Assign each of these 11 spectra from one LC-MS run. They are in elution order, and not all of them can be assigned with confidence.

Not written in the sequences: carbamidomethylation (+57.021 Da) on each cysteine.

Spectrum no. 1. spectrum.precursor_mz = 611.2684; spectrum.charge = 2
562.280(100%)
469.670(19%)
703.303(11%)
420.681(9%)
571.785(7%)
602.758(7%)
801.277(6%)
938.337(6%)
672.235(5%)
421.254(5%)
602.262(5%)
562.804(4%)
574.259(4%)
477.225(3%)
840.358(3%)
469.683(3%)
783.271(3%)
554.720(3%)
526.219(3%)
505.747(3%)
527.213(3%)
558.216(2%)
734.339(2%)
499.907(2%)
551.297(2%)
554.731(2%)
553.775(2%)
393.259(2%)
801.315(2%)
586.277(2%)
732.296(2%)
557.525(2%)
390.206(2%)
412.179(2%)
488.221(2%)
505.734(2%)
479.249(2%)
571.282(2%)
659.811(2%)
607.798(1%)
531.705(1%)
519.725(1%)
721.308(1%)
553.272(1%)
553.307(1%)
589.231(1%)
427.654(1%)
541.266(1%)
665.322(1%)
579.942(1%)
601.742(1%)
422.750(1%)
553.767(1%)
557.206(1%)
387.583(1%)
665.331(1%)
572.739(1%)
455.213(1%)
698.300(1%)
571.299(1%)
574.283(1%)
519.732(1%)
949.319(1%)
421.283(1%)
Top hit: LGIHEDS(+79.97)TNR
Conf.: 95%
Other possibilities: LGIHEDST(+79.97)NR (prob. 5%)
The fragments leave the site open.
Precursor error: +2.9 ppm
Intensity explained: 72%
Assignments (best match):
m/z 562.280: p-98^2+
m/z 469.670: y7^2+
m/z 703.303: y6-98
m/z 420.681: y7-98^2+
m/z 602.758: p-17^2+
m/z 801.277: y6
m/z 938.337: y7
m/z 672.235: y5
m/z 421.254: b4
m/z 602.262: p-18^2+
m/z 574.259: y5-98
m/z 477.225: y8-98^2+
m/z 840.358: y7-98
m/z 783.271: y6-18
m/z 554.720: y9^2+
m/z 526.219: y8^2+
m/z 734.339: b7-98
m/z 393.259: a4
m/z 390.206: y3
m/z 505.734: y9-98^2+
m/z 665.322: b6
m/z 557.206: y4

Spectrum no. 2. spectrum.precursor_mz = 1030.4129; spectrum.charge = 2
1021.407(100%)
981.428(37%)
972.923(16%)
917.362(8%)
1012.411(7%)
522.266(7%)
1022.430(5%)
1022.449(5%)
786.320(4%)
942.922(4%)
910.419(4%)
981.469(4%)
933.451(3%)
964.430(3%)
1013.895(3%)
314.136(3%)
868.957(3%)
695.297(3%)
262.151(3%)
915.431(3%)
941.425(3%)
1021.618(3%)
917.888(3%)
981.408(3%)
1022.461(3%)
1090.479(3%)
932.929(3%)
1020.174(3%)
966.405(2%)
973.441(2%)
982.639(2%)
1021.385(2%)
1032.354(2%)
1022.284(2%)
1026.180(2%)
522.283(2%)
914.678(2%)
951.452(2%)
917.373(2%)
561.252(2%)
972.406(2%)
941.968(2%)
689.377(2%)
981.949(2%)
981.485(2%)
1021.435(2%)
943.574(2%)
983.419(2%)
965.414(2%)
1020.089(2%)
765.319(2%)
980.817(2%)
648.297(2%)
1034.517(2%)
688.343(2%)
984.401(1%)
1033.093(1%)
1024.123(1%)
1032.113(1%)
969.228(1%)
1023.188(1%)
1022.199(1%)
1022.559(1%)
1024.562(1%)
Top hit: EPSAYQSSTRS(+79.97)PS(+79.97)PYSR
Conf.: 70%
Other possibilities: EPSAY(+79.97)QSSTRSPS(+79.97)PYSR (prob. 5%); EPSAYQS(+79.97)STRSPS(+79.97)PYSR (prob. 5%)
The fragments leave the site open.
Assignments (best match):
m/z 1021.407: p-18^2+
m/z 981.428: p-98^2+
m/z 917.362: y15^2+
m/z 522.266: y4
m/z 786.320: y6
m/z 314.136: b3
m/z 262.151: y2
m/z 1090.479: b10-17
m/z 688.343: y6-98

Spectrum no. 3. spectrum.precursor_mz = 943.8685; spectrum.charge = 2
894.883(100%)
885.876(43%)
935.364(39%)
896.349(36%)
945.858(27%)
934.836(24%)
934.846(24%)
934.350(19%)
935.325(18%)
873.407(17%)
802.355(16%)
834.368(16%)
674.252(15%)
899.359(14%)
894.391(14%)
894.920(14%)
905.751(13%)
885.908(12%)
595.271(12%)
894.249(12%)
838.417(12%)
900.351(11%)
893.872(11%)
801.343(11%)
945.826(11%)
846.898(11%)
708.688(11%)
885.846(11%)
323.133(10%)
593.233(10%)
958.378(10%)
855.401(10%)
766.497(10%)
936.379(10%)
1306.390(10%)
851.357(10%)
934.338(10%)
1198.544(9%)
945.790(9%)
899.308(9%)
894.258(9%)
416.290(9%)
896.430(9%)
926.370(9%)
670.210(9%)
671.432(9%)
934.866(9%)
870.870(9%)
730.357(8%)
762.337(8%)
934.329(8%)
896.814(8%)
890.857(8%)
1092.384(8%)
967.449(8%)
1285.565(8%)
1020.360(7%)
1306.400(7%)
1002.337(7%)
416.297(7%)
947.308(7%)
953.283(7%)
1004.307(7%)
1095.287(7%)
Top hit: STS(+79.97)MDSGSSES(+79.97)PASLKR
Conf.: 20%
Other possibilities: ST(+79.97)SMDSGSSES(+79.97)PASLKR (prob. 10%); S(+79.97)TSMDSGSSES(+79.97)PASLKR (prob. 10%); STS(+79.97)MDSGSSESPAS(+79.97)LKR (prob. 10%)
The fragments leave the site open.
Assignments (best match):
m/z 894.883: p-98^2+
m/z 935.364: p-17^2+
m/z 838.417: y7
m/z 900.351: y16^2+
m/z 851.357: y16-98^2+
m/z 1198.544: y11
m/z 671.432: y6
m/z 934.866: p-18^2+
m/z 967.449: y8
m/z 1285.565: y12
m/z 416.297: y3

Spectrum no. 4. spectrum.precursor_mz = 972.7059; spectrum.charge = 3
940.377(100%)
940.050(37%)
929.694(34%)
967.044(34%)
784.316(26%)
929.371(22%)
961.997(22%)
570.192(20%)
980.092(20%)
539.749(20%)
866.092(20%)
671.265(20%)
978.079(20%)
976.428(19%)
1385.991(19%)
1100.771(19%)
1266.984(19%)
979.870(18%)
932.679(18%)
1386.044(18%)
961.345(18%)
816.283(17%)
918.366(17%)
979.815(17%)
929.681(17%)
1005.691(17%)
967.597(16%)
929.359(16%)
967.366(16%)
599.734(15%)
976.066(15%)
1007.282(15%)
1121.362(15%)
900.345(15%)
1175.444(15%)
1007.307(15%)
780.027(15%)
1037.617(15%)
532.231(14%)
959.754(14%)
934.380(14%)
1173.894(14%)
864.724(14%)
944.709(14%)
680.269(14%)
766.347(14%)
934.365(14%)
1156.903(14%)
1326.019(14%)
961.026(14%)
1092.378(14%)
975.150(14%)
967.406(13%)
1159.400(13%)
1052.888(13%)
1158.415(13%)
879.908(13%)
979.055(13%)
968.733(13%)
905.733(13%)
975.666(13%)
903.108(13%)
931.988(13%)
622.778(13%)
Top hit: MHDGELEEQEEDDEKSDS(+79.97)EGGDLDK
Conf.: 50%
Other possibilities: MHDGELEEQEEDDEKS(+79.97)DSEGGDLDK (prob. 35%)
The fragments leave the site open.
Assignments (best match):
m/z 940.377: p-98^3+ isotope
m/z 940.050: p-98^3+
m/z 570.192: b5
m/z 671.265: y12-18^2+
m/z 1266.984: y22^2+
m/z 979.870: y17-17^2+
m/z 599.734: b10^2+
m/z 900.345: y8
m/z 680.269: y12^2+
m/z 1156.903: b19^2+
m/z 1092.378: b18^2+
m/z 1052.888: y18^2+

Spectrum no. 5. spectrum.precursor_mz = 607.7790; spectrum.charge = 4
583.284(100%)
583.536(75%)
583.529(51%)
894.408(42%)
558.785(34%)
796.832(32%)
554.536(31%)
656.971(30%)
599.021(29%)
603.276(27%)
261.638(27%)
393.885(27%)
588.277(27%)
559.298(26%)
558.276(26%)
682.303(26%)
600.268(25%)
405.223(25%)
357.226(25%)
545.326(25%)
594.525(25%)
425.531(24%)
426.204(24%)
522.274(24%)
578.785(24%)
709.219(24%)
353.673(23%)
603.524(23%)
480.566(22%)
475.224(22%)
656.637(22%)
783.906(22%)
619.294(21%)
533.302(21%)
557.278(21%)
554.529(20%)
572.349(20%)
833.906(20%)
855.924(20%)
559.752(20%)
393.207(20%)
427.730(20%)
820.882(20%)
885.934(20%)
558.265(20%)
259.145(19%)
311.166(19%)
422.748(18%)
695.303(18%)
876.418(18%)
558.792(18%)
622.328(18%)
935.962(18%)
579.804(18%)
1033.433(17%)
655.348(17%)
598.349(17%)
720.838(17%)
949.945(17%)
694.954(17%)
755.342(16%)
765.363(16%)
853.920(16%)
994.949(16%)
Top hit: RVEHGSGLTRT(+79.97)PS(+79.97)SEEISPTK
Conf.: 20%
Other possibilities: RVEHGS(+79.97)GLTRT(+79.97)PSSEEISPTK (prob. 10%); RVEHGSGLTRT(+79.97)PSS(+79.97)EEISPTK (prob. 10%); RVEHGSGLT(+79.97)RT(+79.97)PSSEEISPTK (prob. 10%)
The fragments leave the site open.
Assignments (best match):
m/z 583.284: p-98^4+
m/z 583.536: p-98^4+ isotope
m/z 796.832: y13^2+
m/z 603.276: p-18^4+
m/z 261.638: b4^2+
m/z 357.226: a3
m/z 545.326: y5
m/z 425.531: b11^3+
m/z 522.274: b4
m/z 353.673: b7-17^2+
m/z 603.524: p-17^4+
m/z 393.207: y7-18^2+
m/z 695.303: b18^3+
m/z 876.418: y16-98^2+
m/z 1033.433: b18-18^2+
m/z 720.838: b13-98^2+
m/z 949.945: b17-98^2+

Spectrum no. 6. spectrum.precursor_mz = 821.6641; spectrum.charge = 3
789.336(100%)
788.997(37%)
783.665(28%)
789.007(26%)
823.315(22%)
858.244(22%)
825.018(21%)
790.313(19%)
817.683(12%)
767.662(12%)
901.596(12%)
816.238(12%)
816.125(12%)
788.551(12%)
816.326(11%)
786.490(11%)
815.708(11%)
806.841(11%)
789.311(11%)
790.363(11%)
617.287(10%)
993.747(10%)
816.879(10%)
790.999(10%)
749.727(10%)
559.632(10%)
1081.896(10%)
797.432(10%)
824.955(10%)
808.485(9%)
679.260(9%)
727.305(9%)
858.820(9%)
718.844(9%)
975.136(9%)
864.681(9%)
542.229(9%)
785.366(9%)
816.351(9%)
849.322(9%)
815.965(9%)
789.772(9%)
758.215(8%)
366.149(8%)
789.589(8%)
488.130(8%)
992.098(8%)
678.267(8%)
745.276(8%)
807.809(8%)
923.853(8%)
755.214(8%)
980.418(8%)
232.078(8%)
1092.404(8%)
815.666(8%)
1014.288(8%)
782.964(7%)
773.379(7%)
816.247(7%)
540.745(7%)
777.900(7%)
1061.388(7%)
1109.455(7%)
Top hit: ELDREDKAS(+79.97)DDEMMTPESER
Conf.: 60%
Assignments:
m/z 789.336: p-98^3+ isotope
m/z 788.997: p-98^3+
m/z 617.287: y5
m/z 807.809: b13^2+
m/z 923.853: b15^2+
m/z 980.418: y8
m/z 815.666: p-18^3+
m/z 1109.455: y9

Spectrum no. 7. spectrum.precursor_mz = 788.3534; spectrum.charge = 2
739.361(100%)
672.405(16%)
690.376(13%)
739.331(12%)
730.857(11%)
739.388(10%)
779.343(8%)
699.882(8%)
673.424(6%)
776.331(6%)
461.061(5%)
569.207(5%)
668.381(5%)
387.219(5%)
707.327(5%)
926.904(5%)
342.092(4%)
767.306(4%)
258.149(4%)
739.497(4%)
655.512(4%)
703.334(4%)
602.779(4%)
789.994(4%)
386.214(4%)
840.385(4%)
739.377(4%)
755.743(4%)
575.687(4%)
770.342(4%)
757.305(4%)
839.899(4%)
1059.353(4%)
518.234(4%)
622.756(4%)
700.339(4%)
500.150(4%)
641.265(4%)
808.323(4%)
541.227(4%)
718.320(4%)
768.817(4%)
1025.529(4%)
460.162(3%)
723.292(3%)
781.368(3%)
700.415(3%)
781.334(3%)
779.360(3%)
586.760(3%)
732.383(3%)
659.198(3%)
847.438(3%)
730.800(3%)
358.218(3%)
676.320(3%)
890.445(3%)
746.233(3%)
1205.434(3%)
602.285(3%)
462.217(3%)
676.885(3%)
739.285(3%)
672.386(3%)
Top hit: TRQPS(+79.97)SS(+79.97)PSSIIR
Conf.: 30%
Other possibilities: TRQPSS(+79.97)S(+79.97)PSSIIR (prob. 20%)
The fragments leave the site open.
Assignments (best match):
m/z 739.361: p-98^2+
m/z 672.405: y6
m/z 779.343: p-18^2+
m/z 386.214: b3
m/z 358.218: a3

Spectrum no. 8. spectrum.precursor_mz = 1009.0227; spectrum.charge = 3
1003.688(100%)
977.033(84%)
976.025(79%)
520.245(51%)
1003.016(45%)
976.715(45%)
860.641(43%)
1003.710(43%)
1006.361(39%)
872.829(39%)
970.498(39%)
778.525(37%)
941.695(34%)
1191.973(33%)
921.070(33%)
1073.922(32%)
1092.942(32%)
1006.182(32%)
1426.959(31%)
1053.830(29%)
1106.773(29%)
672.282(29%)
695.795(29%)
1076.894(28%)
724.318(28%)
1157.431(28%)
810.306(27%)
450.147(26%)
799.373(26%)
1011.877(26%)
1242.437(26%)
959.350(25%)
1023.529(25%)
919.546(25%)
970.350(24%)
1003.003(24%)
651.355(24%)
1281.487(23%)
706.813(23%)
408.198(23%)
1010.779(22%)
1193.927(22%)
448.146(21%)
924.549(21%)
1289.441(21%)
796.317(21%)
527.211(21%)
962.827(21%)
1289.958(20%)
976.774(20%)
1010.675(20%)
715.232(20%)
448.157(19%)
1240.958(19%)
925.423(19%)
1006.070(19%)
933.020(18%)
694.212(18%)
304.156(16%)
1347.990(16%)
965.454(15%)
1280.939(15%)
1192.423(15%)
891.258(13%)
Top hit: EGM(+15.99)NPS(+79.97)YDEYADS(+79.97)DEDQHDAYLER
Conf.: 25%
Other possibilities: EGM(+15.99)NPSY(+79.97)DEYADS(+79.97)DEDQHDAYLER (prob. 10%); EGM(+15.99)NPS(+79.97)YDEY(+79.97)ADSDEDQHDAYLER (prob. 5%); EGM(+15.99)NPSYDEY(+79.97)ADS(+79.97)DEDQHDAYLER (prob. 5%)
The fragments leave the site open.
Assignments (best match):
m/z 1003.016: p-18^3+
m/z 695.795: y11^2+
m/z 1157.431: y18^2+
m/z 651.355: y5
m/z 448.146: b4
m/z 1289.441: y20^2+
m/z 304.156: y2
m/z 1280.939: y20-17^2+

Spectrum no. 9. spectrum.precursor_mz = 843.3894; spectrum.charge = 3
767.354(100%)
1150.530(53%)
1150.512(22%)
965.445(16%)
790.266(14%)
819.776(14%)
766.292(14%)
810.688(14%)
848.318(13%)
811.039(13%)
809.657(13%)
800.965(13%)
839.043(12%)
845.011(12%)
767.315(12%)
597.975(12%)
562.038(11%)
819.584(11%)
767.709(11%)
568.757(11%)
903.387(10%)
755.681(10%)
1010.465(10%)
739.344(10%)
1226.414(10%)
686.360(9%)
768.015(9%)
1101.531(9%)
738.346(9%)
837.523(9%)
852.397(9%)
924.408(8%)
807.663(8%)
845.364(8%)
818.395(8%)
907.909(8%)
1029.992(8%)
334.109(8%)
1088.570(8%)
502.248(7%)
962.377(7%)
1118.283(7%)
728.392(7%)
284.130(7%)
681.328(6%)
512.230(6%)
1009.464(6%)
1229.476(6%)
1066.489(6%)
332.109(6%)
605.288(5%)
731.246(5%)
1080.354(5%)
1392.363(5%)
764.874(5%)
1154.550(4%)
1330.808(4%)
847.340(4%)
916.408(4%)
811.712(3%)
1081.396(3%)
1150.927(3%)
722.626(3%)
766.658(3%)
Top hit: VEPADSVESSPPSITHS(+79.97)PQNELK
Conf.: 45%
Assignments:
m/z 767.354: y21^3+
m/z 1150.530: y21^2+
m/z 965.445: y17^2+
m/z 1101.531: y21-98^2+
m/z 728.392: y6
m/z 512.230: b5
m/z 1066.489: y19^2+

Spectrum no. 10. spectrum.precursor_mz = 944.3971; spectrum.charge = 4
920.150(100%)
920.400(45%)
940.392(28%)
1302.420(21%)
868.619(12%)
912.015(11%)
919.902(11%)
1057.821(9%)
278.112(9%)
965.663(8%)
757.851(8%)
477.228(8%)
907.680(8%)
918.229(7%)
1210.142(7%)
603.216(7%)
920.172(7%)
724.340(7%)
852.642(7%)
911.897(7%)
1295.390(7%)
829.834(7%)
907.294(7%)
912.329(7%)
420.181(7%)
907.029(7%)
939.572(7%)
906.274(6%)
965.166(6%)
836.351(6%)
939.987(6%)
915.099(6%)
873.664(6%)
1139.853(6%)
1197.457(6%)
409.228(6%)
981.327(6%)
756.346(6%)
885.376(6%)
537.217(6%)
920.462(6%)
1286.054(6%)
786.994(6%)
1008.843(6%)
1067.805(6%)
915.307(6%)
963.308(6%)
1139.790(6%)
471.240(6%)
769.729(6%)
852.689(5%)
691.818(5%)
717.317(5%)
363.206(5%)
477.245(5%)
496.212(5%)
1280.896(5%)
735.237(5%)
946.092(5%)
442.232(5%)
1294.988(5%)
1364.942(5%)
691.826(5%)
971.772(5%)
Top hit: ILDELDKDDSTHESLS(+79.97)QES(+79.97)ESEEDGIHVDSQK
Conf.: 10%
Other possibilities: ILDELDKDDSTHESLSQES(+79.97)ES(+79.97)EEDGIHVDSQK (prob. 10%); ILDELDKDDSTHESLS(+79.97)QESES(+79.97)EEDGIHVDSQK (prob. 10%); ILDELDKDDSTHES(+79.97)LS(+79.97)QESESEEDGIHVDSQK (prob. 5%)
The fragments leave the site open.
Assignments (best match):
m/z 919.902: p-98^4+
m/z 477.228: y4
m/z 1210.142: b31^3+
m/z 756.346: b13^2+
m/z 471.240: b4
m/z 442.232: y8^2+
m/z 691.826: b12^2+

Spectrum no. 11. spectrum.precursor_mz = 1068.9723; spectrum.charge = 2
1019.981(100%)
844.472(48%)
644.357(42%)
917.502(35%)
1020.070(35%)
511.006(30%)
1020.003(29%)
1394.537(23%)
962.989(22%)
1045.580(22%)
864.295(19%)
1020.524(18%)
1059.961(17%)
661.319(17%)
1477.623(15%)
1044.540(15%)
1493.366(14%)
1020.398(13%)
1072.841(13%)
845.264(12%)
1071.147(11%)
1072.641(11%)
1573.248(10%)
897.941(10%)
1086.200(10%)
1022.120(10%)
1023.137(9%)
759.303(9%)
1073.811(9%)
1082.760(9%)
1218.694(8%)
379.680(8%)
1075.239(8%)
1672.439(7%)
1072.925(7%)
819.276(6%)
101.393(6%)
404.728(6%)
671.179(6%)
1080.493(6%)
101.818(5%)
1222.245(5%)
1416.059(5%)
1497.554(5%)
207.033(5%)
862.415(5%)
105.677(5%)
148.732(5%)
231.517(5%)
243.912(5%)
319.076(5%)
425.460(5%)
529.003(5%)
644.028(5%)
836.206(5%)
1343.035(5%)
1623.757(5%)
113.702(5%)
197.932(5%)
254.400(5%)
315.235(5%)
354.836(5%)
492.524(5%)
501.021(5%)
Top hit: KS(+79.97)STVS(+79.97)EDVEATVPMLQR
Conf.: 15%
Other possibilities: KSS(+79.97)TVS(+79.97)EDVEATVPMLQR (prob. 15%); KSST(+79.97)VS(+79.97)EDVEATVPMLQR (prob. 10%); KS(+79.97)ST(+79.97)VSEDVEATVPMLQR (prob. 5%)
The fragments leave the site open.
Assignments (best match):
m/z 1019.981: p-98^2+
m/z 844.472: y7
m/z 644.357: y5
m/z 1394.537: b12
m/z 1059.961: p-18^2+
m/z 1044.540: y9

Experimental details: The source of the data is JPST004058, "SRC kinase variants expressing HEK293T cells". The sample comes from Homo sapiens. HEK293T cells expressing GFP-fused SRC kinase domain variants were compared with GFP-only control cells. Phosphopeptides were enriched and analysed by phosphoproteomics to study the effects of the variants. Experimental condition: strain: HEK293T; material: cell lysate; extract: TiO2 phosphopeptide enrichment; genotype: GFP only (control). enzyme=trypsin.